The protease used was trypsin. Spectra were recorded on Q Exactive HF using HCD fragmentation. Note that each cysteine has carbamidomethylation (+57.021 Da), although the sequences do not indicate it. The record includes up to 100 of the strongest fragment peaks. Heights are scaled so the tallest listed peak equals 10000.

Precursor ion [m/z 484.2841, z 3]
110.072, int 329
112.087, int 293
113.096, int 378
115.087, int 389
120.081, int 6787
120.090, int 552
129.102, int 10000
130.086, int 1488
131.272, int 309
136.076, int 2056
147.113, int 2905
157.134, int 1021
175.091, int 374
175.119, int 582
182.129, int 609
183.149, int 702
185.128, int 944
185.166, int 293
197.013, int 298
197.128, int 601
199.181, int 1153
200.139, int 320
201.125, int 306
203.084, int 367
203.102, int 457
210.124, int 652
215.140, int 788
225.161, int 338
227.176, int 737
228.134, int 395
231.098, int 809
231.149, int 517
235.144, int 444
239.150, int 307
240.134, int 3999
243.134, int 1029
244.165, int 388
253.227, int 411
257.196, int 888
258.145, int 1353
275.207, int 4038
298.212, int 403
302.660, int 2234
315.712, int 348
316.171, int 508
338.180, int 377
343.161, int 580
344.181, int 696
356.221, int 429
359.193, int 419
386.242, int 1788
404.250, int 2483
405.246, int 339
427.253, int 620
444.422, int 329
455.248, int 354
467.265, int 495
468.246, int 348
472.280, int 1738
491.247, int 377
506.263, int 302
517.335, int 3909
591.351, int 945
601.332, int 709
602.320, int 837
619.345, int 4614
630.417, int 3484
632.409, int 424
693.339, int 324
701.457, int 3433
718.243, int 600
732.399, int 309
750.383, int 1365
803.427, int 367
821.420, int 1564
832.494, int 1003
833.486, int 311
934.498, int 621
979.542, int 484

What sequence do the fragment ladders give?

The precursor, m/z 484.2841 with charge state 3+, has neutral mass 1449.830 Da.

Take water plus a proton (19.018) as the start and read the y series from the C-terminus:
y1 147.113: +128.095 = K
y2 275.207: +128.094 = K
y3 404.250: +129.043 = E
y4 517.335: +113.085 = L/I
y5 630.417: +113.082 = L/I
y6 701.457: +71.040 = A
y7 832.494: +131.037 = M
Subtract the last y ion from the whole peptide (MH+): 618.34 = an unread stretch

b ions read from the N-terminal end; the starting point is a proton (1.007):
b? 359.193: +358.186 = an unread stretch
b? 472.280: +113.087 = L/I
b? 619.345: +147.065 = F
b? 750.383: +131.038 = M
b? 821.420: +71.037 = A
b? 934.498: +113.078 = L/I

These steps get as far as [gap 358.186]LFMALLEKK, leaving the gaps open. L = Leu or Ile.

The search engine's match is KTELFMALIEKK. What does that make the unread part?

KTE weighs 358.185, for the gap of 358.186.
Peptide mass: 1449.827 Da (calculated).

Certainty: firm
Explained peaks: 147.113: y1 +K | 275.207: y2 +K | 404.250: y3 +E | 517.335: y4 +I | 630.417: y5 +L | 315.712: y5^2 | 701.457: y6 +A | 832.494: y7 +M | 359.193: b3 +KTE | 472.280: b4 +L | 619.345: b5 +F | 750.383: b6 +M | 821.420: b7 +A | 934.498: b8 +L | 129.102: y1-H2O | 130.086: y1-NH3 | 257.196: y2-H2O | 386.242: y3-H2O | 455.248: b4-NH3 | 601.332: b5-H2O | 602.320: b5-NH3 | 591.351: a5 | 157.134: int(AL-CO) | 175.091: int(MA-CO) | 185.128: int(AL) | 199.181: int(LI-CO) | 203.084: int(MA) | 203.102: int(TE-CO) | 215.140: int(EL-CO) | 227.176: int(LI) | 231.098: int(TE) | 240.134: int(EK-H2O) | 243.134: int(EL) | 258.145: int(EK) | 298.212: int(ALI) | 316.171: int(MAL) | 344.181: int(TEL) | 427.253: int(ALIE) | 491.247: int(TELF) | 120.081: imm F